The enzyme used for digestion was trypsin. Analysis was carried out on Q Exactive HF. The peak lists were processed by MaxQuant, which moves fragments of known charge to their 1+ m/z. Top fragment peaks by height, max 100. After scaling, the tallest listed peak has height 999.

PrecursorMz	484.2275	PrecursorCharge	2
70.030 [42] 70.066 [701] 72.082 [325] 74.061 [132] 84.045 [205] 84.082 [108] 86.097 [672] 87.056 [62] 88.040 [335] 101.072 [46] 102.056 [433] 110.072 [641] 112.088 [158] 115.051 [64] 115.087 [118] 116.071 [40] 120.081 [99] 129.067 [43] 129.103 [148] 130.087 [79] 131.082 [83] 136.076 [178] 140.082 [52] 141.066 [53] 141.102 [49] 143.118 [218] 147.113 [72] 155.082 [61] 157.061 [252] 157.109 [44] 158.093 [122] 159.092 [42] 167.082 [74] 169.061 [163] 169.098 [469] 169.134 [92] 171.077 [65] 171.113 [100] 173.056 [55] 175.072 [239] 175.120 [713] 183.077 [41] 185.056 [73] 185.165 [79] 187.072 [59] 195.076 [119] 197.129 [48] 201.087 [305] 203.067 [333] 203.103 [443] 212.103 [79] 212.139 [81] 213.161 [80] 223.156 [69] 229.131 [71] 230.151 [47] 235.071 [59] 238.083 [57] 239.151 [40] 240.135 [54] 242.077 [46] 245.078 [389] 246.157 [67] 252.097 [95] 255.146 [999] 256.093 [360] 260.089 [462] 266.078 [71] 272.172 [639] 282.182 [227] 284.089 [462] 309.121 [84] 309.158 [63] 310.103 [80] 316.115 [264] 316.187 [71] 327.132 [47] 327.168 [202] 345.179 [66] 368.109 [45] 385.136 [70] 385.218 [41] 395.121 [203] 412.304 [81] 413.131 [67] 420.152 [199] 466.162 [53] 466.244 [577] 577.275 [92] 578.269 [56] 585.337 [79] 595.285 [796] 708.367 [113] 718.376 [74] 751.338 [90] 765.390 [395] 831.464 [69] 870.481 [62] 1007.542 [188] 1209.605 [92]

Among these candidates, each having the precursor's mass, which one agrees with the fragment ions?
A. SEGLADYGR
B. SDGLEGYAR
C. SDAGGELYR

SDGLEGYAR, choice B. Match counts for b and y ions: 1 for A, 8 for B and 3 for C.

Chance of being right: 99%
Ions assigned:
* 595.285 = y5+
* 175.120 = y1+
* 86.097 = imm(L/I)
* 466.244 = y4+
* 260.089 = b3+
* 102.056 = imm(E)
* 765.390 = y7+
* 88.040 = imm(D)
* 203.067 = b2+
* 175.072 = a2+
* 84.045 = imm(E-H2O)
* 136.076 = imm(Y)
* 112.088 = imm(R-NH3)
* 158.093 = y1-NH3+
* 708.367 = y6+
* 577.275 = y5-H2O+
* 185.056 = b2-H2O+
* 229.131 = y2-NH3+
* 246.157 = y2+
* 242.077 = b3-H2O+
* 157.109 = y1-H2O+